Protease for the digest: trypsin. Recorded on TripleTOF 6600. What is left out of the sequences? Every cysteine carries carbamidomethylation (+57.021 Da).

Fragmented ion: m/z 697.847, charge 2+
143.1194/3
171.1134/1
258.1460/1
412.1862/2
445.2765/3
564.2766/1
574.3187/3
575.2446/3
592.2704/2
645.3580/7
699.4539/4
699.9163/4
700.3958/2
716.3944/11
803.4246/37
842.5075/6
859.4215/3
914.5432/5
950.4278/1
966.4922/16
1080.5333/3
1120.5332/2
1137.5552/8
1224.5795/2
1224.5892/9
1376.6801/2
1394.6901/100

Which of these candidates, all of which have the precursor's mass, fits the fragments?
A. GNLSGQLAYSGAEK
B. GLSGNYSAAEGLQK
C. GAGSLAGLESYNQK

B, sequence GLSGNYSAAEGLQK.

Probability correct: 0.99
Fragment matches:
ion	m/z
y4	445.2765
y5	574.3187
y6	645.3580
y7	716.3944
y8	803.4246
y9	966.4922
y10	1080.5333
y11	1137.5552
y12	1224.5892
b2	171.1134
b3	258.1460
b6	592.2704
b10	950.4278
b12	1120.5332
b5-NH3	412.1862
b6-NH3	575.2446
a2	143.1194
a6	564.2766
parent	1394.6901